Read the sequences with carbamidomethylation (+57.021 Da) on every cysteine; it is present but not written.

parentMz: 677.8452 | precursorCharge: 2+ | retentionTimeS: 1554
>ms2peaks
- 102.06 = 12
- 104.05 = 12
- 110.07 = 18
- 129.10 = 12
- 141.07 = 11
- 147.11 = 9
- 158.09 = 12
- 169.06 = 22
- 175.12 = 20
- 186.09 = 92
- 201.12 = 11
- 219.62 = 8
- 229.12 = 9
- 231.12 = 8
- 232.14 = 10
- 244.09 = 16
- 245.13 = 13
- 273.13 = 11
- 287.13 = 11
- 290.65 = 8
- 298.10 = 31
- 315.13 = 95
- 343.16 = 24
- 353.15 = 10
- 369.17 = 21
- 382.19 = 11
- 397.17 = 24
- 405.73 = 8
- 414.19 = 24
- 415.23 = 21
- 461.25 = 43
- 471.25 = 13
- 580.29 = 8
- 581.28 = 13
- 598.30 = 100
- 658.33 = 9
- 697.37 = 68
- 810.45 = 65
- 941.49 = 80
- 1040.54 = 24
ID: ANEVMLVHTQGR (0.99)
Molecular formula: C56H95N19O18S
Explained intensity: 85%
From protein: Probable cytosol aminopeptidase (pepA, A0A0K2G6Y2)
Protein positions: 60-71
Neutral mass: 1353.676 Da
Fragment ions:
  598.30 y5
  315.13 b3
  186.09 b2
  941.49 y8
  697.37 y6
  810.45 y7
  461.25 y4
  298.10 b3-NH3
  343.16 NEV internal
  414.19 b4
  397.17 b4-NH3
  169.06 b2-NH3
  175.12 y1
  110.07 immonium H
  244.09 NE internal
  245.13 ML internal
  581.28 y5-NH3
  471.25 y8²⁺
  104.05 immonium M
  158.09 a2
  102.06 immonium E
  287.13 a3
  201.12 EV-CO internal
  232.14 y2
  229.12 EV internal
  580.29 y5-H2O
  405.73 y7²⁺
  231.12 VM internal

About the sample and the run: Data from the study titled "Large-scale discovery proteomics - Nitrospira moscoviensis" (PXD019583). Material from Nitrospira moscoviensis was analysed. Recorded for this sample: run type: fraction series; strain: M-1; genome: NZ_CP011801.1; material: cells; medium: NOB mineral salts medium with nitrite; setting: membrane bioreactor, steady state; extract: soluble protein fraction, high pH reversed-phase fractionated; fraction: high pH fraction 4. Cleavage enzyme: trypsin. Run on Q Exactive.